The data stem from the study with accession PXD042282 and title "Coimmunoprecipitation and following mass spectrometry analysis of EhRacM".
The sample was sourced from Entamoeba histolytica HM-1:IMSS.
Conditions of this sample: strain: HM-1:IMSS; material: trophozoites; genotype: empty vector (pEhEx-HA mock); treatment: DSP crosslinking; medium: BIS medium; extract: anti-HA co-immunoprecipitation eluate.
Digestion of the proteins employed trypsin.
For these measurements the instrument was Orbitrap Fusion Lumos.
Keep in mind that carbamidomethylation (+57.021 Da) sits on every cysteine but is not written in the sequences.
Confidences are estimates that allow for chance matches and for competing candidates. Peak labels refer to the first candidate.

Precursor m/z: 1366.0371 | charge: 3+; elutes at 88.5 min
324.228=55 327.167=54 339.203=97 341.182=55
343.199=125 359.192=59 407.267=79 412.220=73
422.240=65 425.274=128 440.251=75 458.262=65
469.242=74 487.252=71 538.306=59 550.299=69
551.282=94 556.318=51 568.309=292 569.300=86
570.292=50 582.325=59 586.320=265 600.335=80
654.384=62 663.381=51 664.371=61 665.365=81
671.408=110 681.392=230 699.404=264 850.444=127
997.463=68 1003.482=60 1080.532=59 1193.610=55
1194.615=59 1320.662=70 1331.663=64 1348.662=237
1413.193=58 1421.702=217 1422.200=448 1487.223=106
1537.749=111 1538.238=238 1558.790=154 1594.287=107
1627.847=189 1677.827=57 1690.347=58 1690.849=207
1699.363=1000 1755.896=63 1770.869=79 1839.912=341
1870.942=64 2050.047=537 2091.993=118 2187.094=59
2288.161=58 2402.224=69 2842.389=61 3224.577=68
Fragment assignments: 665.365: y5, 850.444: y7 +GQ, 1080.532: y9 +TE, 1193.610: y10 +I, 1627.847: y14, 1839.912: y16 +PD, 2050.047: y18 +PI, 2187.094: y19 +H, 2288.161: y20 +T, 2842.389: y25, 1421.702: y25++, 1487.223: y26++ +M, 1537.749: y27++ +T, 1594.287: y28++ +L, 1699.363: y30++ +PI, 1755.896: y31++ +I, 458.262: b5, 586.320: b6 +Q, 699.404: b7 +I, 1413.193: y25-NH3++, 1690.347: y30-H2O++, 1690.849: y30-NH3++, 339.203: b4-H2O, 440.251: b5-H2O, 568.309: b6-H2O, 681.392: b7-H2O, 671.408: a7, 324.228: internal IPI, 343.199: internal ITQ, 359.192: internal GSIT, 425.274: internal PILT, 556.318: internal PILTM, 1194.615: y10 M+1, 1422.200: y25++ M+1, 1538.238: y27++ M+1
Proposed sequence: VGSITQIPILTMPNDDITHPIPDLTGYITEGQIYVDR, probability 90%
Calculated mass: 4095.0874 Da | Precursor error: +0.5 ppm | Matched intensity: 73% | Source protein: Vacuolar proton pump subunit B (EHI_189850, A0A8U0WP39) | Residues: 322-358 | Neutral mass: 4095.089 Da | Order taken from the database: V1-T5, P8-I9, P13-I17, P20-I21, P22-D23, L24-Y27, T29-E30, G31-Q32, I33-R37